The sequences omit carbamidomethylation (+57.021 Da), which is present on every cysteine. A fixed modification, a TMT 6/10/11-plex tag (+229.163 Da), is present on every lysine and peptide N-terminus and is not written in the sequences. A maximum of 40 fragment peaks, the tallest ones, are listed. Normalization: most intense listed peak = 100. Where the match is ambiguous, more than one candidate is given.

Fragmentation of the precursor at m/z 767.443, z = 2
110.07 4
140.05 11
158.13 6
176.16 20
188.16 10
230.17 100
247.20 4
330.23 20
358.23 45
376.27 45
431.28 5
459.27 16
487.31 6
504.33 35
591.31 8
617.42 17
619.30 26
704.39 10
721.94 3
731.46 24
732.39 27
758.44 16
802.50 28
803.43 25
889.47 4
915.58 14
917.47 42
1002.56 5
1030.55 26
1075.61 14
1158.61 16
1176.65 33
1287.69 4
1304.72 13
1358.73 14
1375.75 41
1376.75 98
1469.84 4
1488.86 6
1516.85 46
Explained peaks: y1 +K at 376.27, y2 +Q at 504.33, y3 +I at 617.42, y4 +N at 731.46, y5 +A at 802.50, y6 +L at 915.58, y7 +C at 1075.61, y8 +T at 1176.65, b1 +Q at 358.23, b2 +T at 459.27, b3 +C at 619.30, b4 +L at 732.39, b5 +A at 803.43, b6 +N at 917.47, b7 +I at 1030.55, b8 +Q at 1158.61, y2-NH3 at 487.31, a1 at 330.23, a2 at 431.28, a3 at 591.31, a4 at 704.39, a6 at 889.47, a7 at 1002.56, precursor-H2O²⁺ at 758.44, whole tag at 230.17
Best candidate: QTCLANIQK
Confidence: firm, 99%
Also possible: none found
Modified residues: only the fixed ones | Calculated monoisotopic mass: 1532.8750 Da | Bonds covered: 8 of 8 | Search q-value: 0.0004 | Source protein: Interferon-related developmental regulator 2 (NEMVEDRAFT_v1g80075, A7RG11)

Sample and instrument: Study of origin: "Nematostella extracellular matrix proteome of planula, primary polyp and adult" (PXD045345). organism=Nematostella vectensis. Conditions of this sample: material: decellularized mesoglea (extracellular matrix). Proteolysis was carried out with trypsin. For these measurements the instrument was Q Exactive.